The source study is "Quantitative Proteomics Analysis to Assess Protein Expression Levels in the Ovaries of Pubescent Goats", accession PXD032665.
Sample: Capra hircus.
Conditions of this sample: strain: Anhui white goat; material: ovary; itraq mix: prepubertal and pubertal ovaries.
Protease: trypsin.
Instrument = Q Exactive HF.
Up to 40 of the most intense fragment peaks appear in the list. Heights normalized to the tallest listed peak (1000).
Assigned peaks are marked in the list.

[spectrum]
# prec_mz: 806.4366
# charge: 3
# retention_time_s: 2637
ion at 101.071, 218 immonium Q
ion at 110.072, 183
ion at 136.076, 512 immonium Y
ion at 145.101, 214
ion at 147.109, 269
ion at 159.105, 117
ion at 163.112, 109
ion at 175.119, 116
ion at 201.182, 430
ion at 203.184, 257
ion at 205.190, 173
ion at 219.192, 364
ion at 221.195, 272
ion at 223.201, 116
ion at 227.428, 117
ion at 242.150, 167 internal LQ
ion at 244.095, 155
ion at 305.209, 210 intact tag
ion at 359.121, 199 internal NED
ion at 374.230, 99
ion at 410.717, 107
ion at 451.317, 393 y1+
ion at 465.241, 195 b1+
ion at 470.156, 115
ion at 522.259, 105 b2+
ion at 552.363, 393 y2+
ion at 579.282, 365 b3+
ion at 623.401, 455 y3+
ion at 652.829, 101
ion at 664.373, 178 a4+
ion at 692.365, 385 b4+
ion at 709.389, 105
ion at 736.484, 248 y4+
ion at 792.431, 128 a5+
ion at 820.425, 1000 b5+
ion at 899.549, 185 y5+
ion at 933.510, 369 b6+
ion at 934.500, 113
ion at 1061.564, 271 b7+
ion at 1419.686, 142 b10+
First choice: (+304.21)-C(+57.02)GGLQLQNEDVYLATK(+304.21) (prob. 99%)
Modifications: an iTRAQ 8-plex tag on the N-terminus, carbamidomethylation on C1 and an iTRAQ 8-plex tag on K16; Formula: C91[13C]14H173N27[15N]2O33S; Calculated mass: 2416.2882 Da; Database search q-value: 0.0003; Neutral mass: 2416.288 Da